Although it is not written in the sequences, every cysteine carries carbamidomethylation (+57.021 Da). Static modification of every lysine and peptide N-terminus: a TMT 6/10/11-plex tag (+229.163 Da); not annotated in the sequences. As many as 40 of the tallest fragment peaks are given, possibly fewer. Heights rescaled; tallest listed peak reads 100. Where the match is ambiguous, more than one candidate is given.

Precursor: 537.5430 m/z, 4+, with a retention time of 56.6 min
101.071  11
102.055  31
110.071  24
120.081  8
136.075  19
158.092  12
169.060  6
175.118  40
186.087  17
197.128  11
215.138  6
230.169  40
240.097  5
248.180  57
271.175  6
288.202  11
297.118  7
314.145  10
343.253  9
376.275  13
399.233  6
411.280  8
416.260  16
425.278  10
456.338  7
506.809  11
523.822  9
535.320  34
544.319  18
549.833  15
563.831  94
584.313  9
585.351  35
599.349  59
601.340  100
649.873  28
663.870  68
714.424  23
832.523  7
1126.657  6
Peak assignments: y(5) = 601.340; whole tag = 230.169; y(1) = 175.118; imm(E) = 102.055; y(6) = 714.424; imm(Y) = 136.075; y(4) = 544.319; internal GGA = 186.087; y(3) = 416.260; y(1)-NH3 = 158.092; y(2) = 288.202; imm(Q) = 101.071; internal GQQ = 314.145; y(5)-NH3 = 584.313; y(2)-NH3 = 271.175; y(3)-NH3 = 399.233
Plausible peptides:
1) VRP(ox)CVVYGGAEIGQQIR (confidence 0.35)
Measured neutral mass: 2146.143 Da

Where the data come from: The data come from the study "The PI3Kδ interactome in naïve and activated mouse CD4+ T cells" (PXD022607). The biological material was derived from Mus musculus. Experimental condition: material: CD4+ T cell blasts; extract: streptavidin affinity purification; mixed: p110δ-AviTag vs control pull-down, unstimulated vs TCR-stimulated. The digesting enzyme was trypsin. MS/MS on Q Exactive Plus, fragmentation by HCD.